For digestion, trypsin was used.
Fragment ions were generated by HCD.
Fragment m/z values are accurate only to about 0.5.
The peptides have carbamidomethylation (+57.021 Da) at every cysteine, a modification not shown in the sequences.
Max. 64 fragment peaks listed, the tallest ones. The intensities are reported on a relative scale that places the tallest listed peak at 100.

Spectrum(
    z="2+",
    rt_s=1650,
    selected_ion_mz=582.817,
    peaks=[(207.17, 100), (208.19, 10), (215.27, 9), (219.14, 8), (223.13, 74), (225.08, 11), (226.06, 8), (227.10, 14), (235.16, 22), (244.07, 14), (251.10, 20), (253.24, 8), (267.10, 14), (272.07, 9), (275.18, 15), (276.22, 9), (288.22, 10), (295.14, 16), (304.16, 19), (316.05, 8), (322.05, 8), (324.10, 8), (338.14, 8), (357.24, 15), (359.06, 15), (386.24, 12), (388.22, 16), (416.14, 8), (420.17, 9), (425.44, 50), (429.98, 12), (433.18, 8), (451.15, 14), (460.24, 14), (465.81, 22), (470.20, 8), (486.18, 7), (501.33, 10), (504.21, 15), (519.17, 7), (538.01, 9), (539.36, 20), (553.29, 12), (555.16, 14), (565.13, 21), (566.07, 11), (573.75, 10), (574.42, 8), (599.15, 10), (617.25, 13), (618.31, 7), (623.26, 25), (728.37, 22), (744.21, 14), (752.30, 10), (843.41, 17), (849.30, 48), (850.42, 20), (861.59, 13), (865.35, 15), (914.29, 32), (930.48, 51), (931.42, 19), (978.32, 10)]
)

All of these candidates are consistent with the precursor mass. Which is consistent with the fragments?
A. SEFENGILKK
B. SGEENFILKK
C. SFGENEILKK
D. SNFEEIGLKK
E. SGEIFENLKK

SFGENEILKK, option C.

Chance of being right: 99%
Ion assignments: 275.18 is y2 +KK | 388.22 is y3 +L | 501.33 is y4 +I | 316.05 is y5^2+ +E | 930.48 is y8 +GEN | 465.81 is y8^2+ | 539.36 is y9^2+ +F | 235.16 is b2 +SF | 207.17 is a2 | 573.75 is p-H2O^2+ | 931.42 is y8 isotope